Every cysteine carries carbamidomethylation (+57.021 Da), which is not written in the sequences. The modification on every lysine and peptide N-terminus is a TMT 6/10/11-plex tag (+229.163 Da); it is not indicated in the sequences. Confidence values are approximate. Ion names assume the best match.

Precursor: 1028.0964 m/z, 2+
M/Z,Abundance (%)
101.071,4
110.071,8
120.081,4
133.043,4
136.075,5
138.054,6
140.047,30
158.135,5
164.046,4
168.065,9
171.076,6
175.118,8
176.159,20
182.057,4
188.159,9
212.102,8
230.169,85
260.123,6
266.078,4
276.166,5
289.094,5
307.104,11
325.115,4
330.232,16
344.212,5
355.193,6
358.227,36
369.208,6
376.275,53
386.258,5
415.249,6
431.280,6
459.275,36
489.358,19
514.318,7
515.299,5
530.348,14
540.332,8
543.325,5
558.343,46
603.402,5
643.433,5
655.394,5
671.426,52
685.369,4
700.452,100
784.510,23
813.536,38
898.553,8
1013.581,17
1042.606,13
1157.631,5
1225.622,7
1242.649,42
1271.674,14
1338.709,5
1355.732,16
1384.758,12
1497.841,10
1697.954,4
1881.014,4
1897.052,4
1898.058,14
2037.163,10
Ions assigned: imm(Q) 101.07; internal PN 212.10; intact tag 230.17; a1 330.23; b1 358.23; y1 376.28; a2 431.28; b2 459.28; y2 489.36; a3 530.35; b3-H2O 540.33; b3 558.34; y3 603.40; a4 643.43; b4 671.43; y4 700.45; b5 784.51; y5 813.54; b6 898.55; b7 1013.58; y7 1042.61; y8 1157.63; b9-NH3 1225.62; b9 1242.65; y9 1271.67; b10-NH3 1338.71; b10 1355.73; y10 1384.76; y11 1497.84; y13 1697.95
Suggested sequence: QTVLLNDNDLPNLK
Certainty: 0.99
Close rivals: -
Elemental formula: C85[13C]8H157N21[15N]2O28 | Monoisotopic mass: 2054.1777 Da | Mass error: +0.2 ppm | Matched intensity: 74% | Bonds covered: 12 of 13 | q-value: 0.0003 | Protein: E3 ubiquitin-protein ligase LRSAM1 (NEMVEDRAFT_v1g241634, A7RYU6) | Residues: 57-70 | Species: Nematostella vectensis | Measured neutral mass: 2054.178 Da

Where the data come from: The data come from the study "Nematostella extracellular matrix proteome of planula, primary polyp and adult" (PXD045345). The sample analysed here came from Nematostella vectensis. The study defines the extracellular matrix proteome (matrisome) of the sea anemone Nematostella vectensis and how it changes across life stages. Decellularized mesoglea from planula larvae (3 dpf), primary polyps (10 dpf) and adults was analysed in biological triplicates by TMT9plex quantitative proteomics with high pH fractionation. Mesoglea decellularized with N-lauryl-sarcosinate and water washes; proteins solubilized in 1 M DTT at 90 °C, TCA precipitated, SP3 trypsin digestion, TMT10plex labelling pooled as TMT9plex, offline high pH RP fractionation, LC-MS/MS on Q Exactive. Sample conditions: material: decellularized mesoglea (extracellular matrix). Enzyme used for proteolysis: trypsin. The experiment used Q Exactive as its mass spectrometer.